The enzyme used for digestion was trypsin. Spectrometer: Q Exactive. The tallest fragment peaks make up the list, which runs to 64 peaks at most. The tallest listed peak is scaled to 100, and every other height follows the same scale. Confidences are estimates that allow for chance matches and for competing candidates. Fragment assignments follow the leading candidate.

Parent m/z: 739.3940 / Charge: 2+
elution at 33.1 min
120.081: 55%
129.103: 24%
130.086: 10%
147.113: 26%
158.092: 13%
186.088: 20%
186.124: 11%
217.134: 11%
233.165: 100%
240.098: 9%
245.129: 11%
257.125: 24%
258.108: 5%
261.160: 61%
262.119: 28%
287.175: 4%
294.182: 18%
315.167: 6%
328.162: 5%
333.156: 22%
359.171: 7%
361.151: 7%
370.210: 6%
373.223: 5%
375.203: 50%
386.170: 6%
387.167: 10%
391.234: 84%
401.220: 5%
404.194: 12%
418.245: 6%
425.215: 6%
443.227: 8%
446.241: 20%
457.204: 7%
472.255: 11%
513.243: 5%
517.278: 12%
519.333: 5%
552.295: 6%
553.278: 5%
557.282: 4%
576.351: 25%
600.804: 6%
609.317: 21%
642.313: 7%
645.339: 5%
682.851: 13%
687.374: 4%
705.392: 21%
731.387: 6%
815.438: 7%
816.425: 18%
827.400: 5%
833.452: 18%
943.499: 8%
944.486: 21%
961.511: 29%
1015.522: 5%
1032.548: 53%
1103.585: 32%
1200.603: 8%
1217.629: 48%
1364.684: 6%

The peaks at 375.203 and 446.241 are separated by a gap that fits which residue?
Measured gap 71.038 versus residue mass 71.037: a match to alanine (A).

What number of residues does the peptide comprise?
Peptide length = 13 residues.

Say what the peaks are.
120.081	imm F
129.103	y1-H2O
130.086	y1-NH3
147.113	y1
158.092	internal NA-CO
186.088	internal NA
186.124	internal GK
217.134	internal PF-CO
233.165	a2
240.098	internal QE-H2O
245.129	internal PF
257.125	internal QQ
258.108	internal QE
261.160	b2
262.119	internal FN
294.182	y2
315.167	internal EGK
328.162	internal AQQ
333.156	internal FNA
373.223	y3-H2O
375.203	b3
386.170	internal QQE
391.234	y3
404.194	internal FNAA
418.245	a4
443.227	internal QEGK
446.241	b4
457.204	internal AQQE
472.255	y8-H2O^2
517.278	b5
519.333	y4
552.295	y10^2
576.351	y5
600.804	y11-NH3^2
609.317	y11^2
645.339	b6
682.851	y12^2
705.392	y6
815.438	y7-H2O
816.425	y7-NH3
833.452	y7
943.499	y8-H2O
944.486	y8-NH3
961.511	y8
1015.522	y9-NH3
1032.548	y9
1103.585	y10
1200.603	y11-NH3
1217.629	y11

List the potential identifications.
IFNAAQQEGKPFK
Reliability: 99%
Other candidates: none

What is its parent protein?
Extracellular solute-binding protein, family 1 (Pden_2152, A1B400), residues 241 to 253.

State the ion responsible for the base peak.
m/z 233.165, ion a2, the first 2 residues (IF), charge 1+, minus CO.

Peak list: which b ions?
b2, b3, b4, b5 and b6.

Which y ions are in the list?
y1, y2, y3, y4, y5, y6, y7, y8, y9, y10, y11 and y12.